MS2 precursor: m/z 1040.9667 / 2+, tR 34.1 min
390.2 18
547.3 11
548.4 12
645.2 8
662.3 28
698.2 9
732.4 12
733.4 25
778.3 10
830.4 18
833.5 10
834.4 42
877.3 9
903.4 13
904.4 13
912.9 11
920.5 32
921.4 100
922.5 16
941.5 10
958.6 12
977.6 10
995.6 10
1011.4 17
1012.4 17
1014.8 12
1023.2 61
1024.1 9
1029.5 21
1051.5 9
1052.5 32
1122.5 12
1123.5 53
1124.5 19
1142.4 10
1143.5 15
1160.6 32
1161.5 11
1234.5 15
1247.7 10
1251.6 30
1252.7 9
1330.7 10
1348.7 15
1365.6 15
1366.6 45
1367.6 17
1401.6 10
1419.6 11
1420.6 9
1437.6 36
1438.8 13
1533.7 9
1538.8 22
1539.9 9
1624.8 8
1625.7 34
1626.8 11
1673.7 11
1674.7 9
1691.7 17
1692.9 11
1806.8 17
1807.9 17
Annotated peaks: 390.2 = y3 | 548.4 = y5 | 662.3 = y6 | 733.4 = y7 | 834.4 = y8 | 921.4 = y9 | 1052.5 = y10 | 1123.5 = y11 | 1251.6 = y12 | 1366.6 = y13 | 1437.6 = y14 | 1625.7 = y16 | 877.3 = y17^2 | 912.9 = y18^2 | 830.4 = b9 | 958.6 = b10 | 1029.5 = b11 | 1160.6 = b12 | 1247.7 = b13 | 1348.7 = b14 | 1419.6 = b15 | 1533.7 = b16 | 1691.7 = b18 | 1806.8 = b19 | 645.2 = y6-NH3 | 903.4 = y9-H2O | 904.4 = y9-NH3 | 698.2 = b8-NH3 | 941.5 = b10-NH3 | 1011.4 = b11-H2O | 1142.4 = b12-H2O | 1143.5 = b12-NH3 | 1401.6 = b15-H2O | 1673.7 = b18-H2O | 922.5 = y9 M+1 | 1124.5 = y11 M+1 | 1161.5 = b12 M+1 | 1252.7 = y12 M+1 | 1367.6 = y13 M+1 | 1626.8 = y16 M+1 | 1807.9 = b19 M+1
Likeliest peptide: ANAAQSTADQAMSTANSAN[Deamidated]QK
Confidence in the match: 65%
Next best: ANAAQSTADQAMSTANSANQ[Deamidated]K (30%)
Same sequence; the site is what is uncertain.
Protein match: Lipoprotein (BAE27_07900, A0A1E7YZ59)

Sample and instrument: The origin of the sample is Acidithiobacillus caldus. Conditions of this sample: strain: DSM 8584; genome: GCF_000175575.2; setting: axenic continuous culture, 38 °C; medium: Mackintosh basal salt medium with 5 mM potassium tetrathionate, pH 2.0. Enzyme used for proteolysis: trypsin. Fragment spectra were generated by CID and measured on LTQ Orbitrap Elite. Expect fragment mass errors of up to 0.5 m/z.